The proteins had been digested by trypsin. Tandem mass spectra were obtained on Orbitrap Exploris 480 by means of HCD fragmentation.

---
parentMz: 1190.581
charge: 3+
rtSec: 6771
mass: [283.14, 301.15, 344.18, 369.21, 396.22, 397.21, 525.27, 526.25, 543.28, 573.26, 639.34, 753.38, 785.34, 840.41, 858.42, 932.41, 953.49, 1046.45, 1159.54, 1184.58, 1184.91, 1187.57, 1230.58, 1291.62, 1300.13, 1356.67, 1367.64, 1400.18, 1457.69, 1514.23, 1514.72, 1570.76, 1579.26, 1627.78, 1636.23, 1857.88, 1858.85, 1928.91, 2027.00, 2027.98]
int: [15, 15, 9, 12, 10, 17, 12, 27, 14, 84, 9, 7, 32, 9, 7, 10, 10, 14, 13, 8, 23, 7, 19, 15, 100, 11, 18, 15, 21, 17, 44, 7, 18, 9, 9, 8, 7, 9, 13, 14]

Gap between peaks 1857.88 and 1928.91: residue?
The difference is 71.03, which corresponds to alanine (A), residue mass 71.04.

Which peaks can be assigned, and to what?
573.26  y5+
785.34  y7+
932.41  y8+
1046.45  y9+
1159.54  y10+
1230.58  y11+
1367.64  y12+
1627.78  y14+
1857.88  y16+
1928.91  y17+
1300.13  y23++
1356.67  y24++
1400.18  y25++
1457.69  y26++
1514.23  y27++
301.15  b3+
543.28  b5+
858.42  b8+
1291.62  y23-NH3++
283.14  b3-H2O+
396.22  b4-H2O+
397.21  b4-NH3+
525.27  b5-H2O+
526.25  b5-NH3+
639.34  b6-NH3+
753.38  b7-H2O+
840.41  b8-H2O+
953.49  b9-H2O+
1184.58  p-H2O+++
1184.91  p-NH3+++
344.18  int(TLE)
1514.72  y27++ iso1

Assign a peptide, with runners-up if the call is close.
#1 QATLELDSLPETELTATELFHALNFPDGPEDR - 0.99

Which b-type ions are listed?
b3, b5 and b8.

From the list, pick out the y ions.
y5, y7, y8, y9, y10, y11, y12, y14, y16, y17, y23, y24, y25, y26 and y27.